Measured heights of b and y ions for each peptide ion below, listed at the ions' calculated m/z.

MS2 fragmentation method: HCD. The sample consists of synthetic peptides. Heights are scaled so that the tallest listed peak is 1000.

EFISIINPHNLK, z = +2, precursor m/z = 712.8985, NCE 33
Ion at 277.118, int. 1000 b2
Ion at 608.352, int. 890 y5
Ion at 1035.595, int. 621 y9
Ion at 835.478, int. 519 y7
Ion at 147.113, int. 490 y1
Ion at 914.498, int. 357 b8
Ion at 511.299, int. 261 y4
Ion at 722.394, int. 243 y6
Ion at 374.240, int. 164 y3
Ion at 518.301, int. 141 y9 2+
Ion at 390.202, int. 139 b3
Ion at 948.562, int. 135 y8

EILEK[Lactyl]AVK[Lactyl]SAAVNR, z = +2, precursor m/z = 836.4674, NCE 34
Ion at 987.558, int. 1000 y9
Ion at 175.119, int. 697 y1
Ion at 817.453, int. 597 y7
Ion at 916.521, int. 594 y8
Ion at 617.337, int. 424 y6
Ion at 243.134, int. 392 b2
Ion at 1187.674, int. 363 y10
Ion at 1316.717, int. 361 y11
Ion at 1429.801, int. 204 y12
Ion at 530.305, int. 174 y5
Ion at 459.267, int. 170 y4
Ion at 289.162, int. 135 y2
Ion at 388.230, int. 101 y3
Ion at 1497.816, int. 80 b13
Ion at 756.414, int. 52 b6
Ion at 356.218, int. 50 b3

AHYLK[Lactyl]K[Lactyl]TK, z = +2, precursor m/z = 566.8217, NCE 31
Ion at 209.103, int. 1000 b2
Ion at 924.540, int. 663 y6
Ion at 531.303, int. 381 y7 2+
Ion at 147.113, int. 282 y1
Ion at 761.477, int. 275 y5
Ion at 372.167, int. 241 b3
Ion at 248.160, int. 238 y2
Ion at 648.393, int. 176 y4
Ion at 448.277, int. 140 y3
Ion at 485.251, int. 83 b4
Ion at 685.367, int. 70 b5
Ion at 443.245, int. 49 b6 2+
Ion at 885.483, int. 29 b6
Ion at 493.769, int. 19 b7 2+
Ion at 1061.599, int. 9 y7
Ion at 462.774, int. 5 y6 2+
Ion at 986.531, int. 2 b7

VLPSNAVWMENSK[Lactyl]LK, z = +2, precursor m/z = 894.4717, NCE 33
Ion at 1107.550, int. 1000 y8
Ion at 921.471, int. 437 y7
Ion at 1206.619, int. 362 y9
Ion at 790.430, int. 259 y6
Ion at 397.245, int. 201 b4
Ion at 1478.731, int. 153 y12
Ion at 661.388, int. 140 y5
Ion at 1575.784, int. 117 y13
Ion at 1277.656, int. 107 y10
Ion at 1391.699, int. 107 y11
Ion at 213.160, int. 103 b2
Ion at 460.313, int. 92 y3
Ion at 147.113, int. 79 y1
Ion at 788.395, int. 65 y13 2+
Ion at 260.197, int. 58 y2
Ion at 547.345, int. 55 y4
Ion at 582.325, int. 43 b6

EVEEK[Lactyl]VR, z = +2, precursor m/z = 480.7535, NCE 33
Ion at 732.389, int. 1000 y5
Ion at 175.119, int. 536 y1
Ion at 603.346, int. 528 y4
Ion at 474.303, int. 385 y3
Ion at 274.187, int. 349 y2
Ion at 229.118, int. 114 b2
Ion at 831.457, int. 52 y6
Ion at 302.177, int. 12 y4 2+
Ion at 358.161, int. 9 b3

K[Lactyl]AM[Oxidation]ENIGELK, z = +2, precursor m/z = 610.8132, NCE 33
Ion at 949.466, int. 1000 y8
Ion at 1020.503, int. 793 y9
Ion at 446.261, int. 750 y4
Ion at 260.197, int. 634 y2
Ion at 272.160, int. 630 b2
Ion at 802.430, int. 603 y7
Ion at 147.113, int. 532 y1
Ion at 673.388, int. 407 y6
Ion at 419.196, int. 289 b3
Ion at 775.365, int. 286 b6
Ion at 559.345, int. 260 y5
Ion at 662.281, int. 192 b5
Ion at 388.186, int. 190 b6 2+
Ion at 548.238, int. 113 b4
Ion at 389.239, int. 107 y3
Ion at 961.430, int. 87 b8
Ion at 475.237, int. 58 y8 2+
Ion at 832.387, int. 48 b7
Ion at 1074.514, int. 25 b9
Ion at 416.697, int. 23 b7 2+

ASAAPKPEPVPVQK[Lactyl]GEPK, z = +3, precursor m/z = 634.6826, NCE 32
Ion at 954.525, int. 1000 y8
Ion at 477.766, int. 873 y8 2+
Ion at 752.394, int. 460 b8
Ion at 948.515, int. 399 b10
Ion at 244.166, int. 345 y2
Ion at 230.114, int. 284 b3
Ion at 758.404, int. 241 y6
Ion at 301.151, int. 198 b4
Ion at 159.076, int. 178 b2
Ion at 425.227, int. 132 b9 2+
Ion at 147.113, int. 131 y1
Ion at 430.230, int. 122 y4
Ion at 857.473, int. 117 y7
Ion at 630.346, int. 115 y5
Ion at 373.208, int. 45 y3
Ion at 523.287, int. 44 b11 2+
Ion at 1376.742, int. 41 y12
Ion at 872.486, int. 40 y16 2+
Ion at 312.179, int. 39 b7 2+
Ion at 688.875, int. 37 y12 2+
Ion at 526.298, int. 37 b6
Ion at 1053.594, int. 36 y9
Ion at 429.240, int. 34 y7 2+
Ion at 376.701, int. 33 b8 2+
Ion at 801.448, int. 30 y14 2+
Ion at 1150.647, int. 28 y10
Ion at 849.446, int. 27 b9
Ion at 398.203, int. 21 b5
Ion at 527.301, int. 14 y9 2+
Ion at 1144.636, int. 14 b12
Ion at 187.108, int. 14 y3 2+
Ion at 836.967, int. 14 y15 2+
Ion at 263.653, int. 12 b6 2+
Ion at 752.922, int. 10 y13 2+
Ion at 765.420, int. 2 b15 2+

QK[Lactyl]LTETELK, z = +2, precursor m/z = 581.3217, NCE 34
Ion at 720.377, int. 1000 y6
Ion at 833.461, int. 992 y7
Ion at 147.113, int. 587 y1
Ion at 260.197, int. 552 y2
Ion at 490.287, int. 318 y4
Ion at 619.330, int. 260 y5
Ion at 329.182, int. 188 b2
Ion at 389.239, int. 124 y3
Ion at 1033.578, int. 82 y8
Ion at 442.266, int. 62 b3

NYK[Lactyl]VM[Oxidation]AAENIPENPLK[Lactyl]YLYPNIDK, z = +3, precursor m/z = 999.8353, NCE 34
Ion at 586.320, int. 1000 y5
Ion at 749.383, int. 495 y6
Ion at 478.230, int. 419 b3
Ion at 1025.530, int. 355 y8
Ion at 1222.577, int. 252 b10
Ion at 147.113, int. 245 y1
Ion at 1225.646, int. 199 y9
Ion at 262.140, int. 183 y2
Ion at 862.467, int. 173 y7
Ion at 866.408, int. 156 b7
Ion at 1775.921, int. 154 y14
Ion at 577.298, int. 149 b4
Ion at 1435.783, int. 146 y11
Ion at 1206.593, int. 112 b19 2+
Ion at 498.229, int. 112 b8 2+
Ion at 795.371, int. 111 b6
Ion at 995.450, int. 106 b8
Ion at 1109.493, int. 96 b9
Ion at 613.327, int. 83 y9 2+
Ion at 489.267, int. 79 y4
Ion at 375.224, int. 68 y3

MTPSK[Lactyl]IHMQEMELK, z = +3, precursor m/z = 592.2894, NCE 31
Ion at 147.113, int. 1000 y1
Ion at 771.886, int. 882 y12 2+
Ion at 260.197, int. 628 y2
Ion at 649.323, int. 497 y5
Ion at 723.360, int. 422 y11 2+
Ion at 233.095, int. 371 b2
Ion at 679.844, int. 240 y10 2+
Ion at 730.380, int. 228 b6
Ion at 777.381, int. 165 y6
Ion at 1045.480, int. 158 y8
Ion at 908.422, int. 125 y7
Ion at 520.280, int. 125 y4
Ion at 1158.565, int. 105 y9
Ion at 579.786, int. 93 y9 2+
Ion at 628.294, int. 91 b10 2+
Ion at 523.244, int. 77 y8 2+
Ion at 822.410, int. 55 y13 2+
Ion at 867.439, int. 39 b7
Ion at 454.714, int. 37 y7 2+
Ion at 617.296, int. 34 b5
Ion at 1255.581, int. 17 b10
Ion at 1358.681, int. 9 y10

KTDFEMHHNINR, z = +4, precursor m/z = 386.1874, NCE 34
Ion at 653.348, int. 1000 y5
Ion at 516.289, int. 598 y4
Ion at 289.162, int. 491 y2
Ion at 395.707, int. 397 y6 2+
Ion at 175.119, int. 361 y1
Ion at 327.178, int. 335 y5 2+
Ion at 402.246, int. 258 y3
Ion at 790.407, int. 180 y6
Ion at 345.177, int. 163 b3
Ion at 461.227, int. 110 y7 2+
Ion at 889.387, int. 68 b7
Ion at 525.749, int. 63 y8 2+
Ion at 599.283, int. 63 y9 2+
Ion at 230.150, int. 62 b2
Ion at 492.245, int. 62 b4
Ion at 921.447, int. 56 y7
Ion at 656.796, int. 29 y10 2+
Ion at 1050.490, int. 23 y8

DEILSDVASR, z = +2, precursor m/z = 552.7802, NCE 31
Ion at 245.077, int. 1000 b2
Ion at 747.400, int. 997 y7
Ion at 634.315, int. 867 y6
Ion at 175.119, int. 377 y1
Ion at 358.161, int. 375 b3
Ion at 860.484, int. 299 y8
Ion at 432.257, int. 269 y4
Ion at 547.283, int. 159 y5
Ion at 262.151, int. 107 y2
Ion at 333.188, int. 94 y3
Ion at 673.304, int. 47 b6
Ion at 471.245, int. 47 b4
Ion at 374.203, int. 41 y7 2+
Ion at 772.372, int. 21 b7
Ion at 558.277, int. 15 b5
Ion at 430.745, int. 11 y8 2+
Ion at 274.145, int. 3 y5 2+
Ion at 843.409, int. 2 b8

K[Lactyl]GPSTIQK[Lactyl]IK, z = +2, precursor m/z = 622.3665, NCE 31
Ion at 493.798, int. 1000 y8 2+
Ion at 147.113, int. 801 y1
Ion at 258.145, int. 773 b2
Ion at 802.503, int. 688 y6
Ion at 1043.609, int. 671 y9
Ion at 986.588, int. 534 y8
Ion at 889.535, int. 457 y7
Ion at 701.456, int. 405 y5
Ion at 588.372, int. 307 y4
Ion at 460.313, int. 233 y3
Ion at 784.420, int. 218 b7
Ion at 355.198, int. 198 b3
Ion at 260.197, int. 189 y2
Ion at 522.308, int. 129 y9 2+
Ion at 656.361, int. 55 b6
Ion at 492.772, int. 43 b8 2+
Ion at 543.277, int. 43 b5
Ion at 442.230, int. 41 b4
Ion at 984.536, int. 40 b8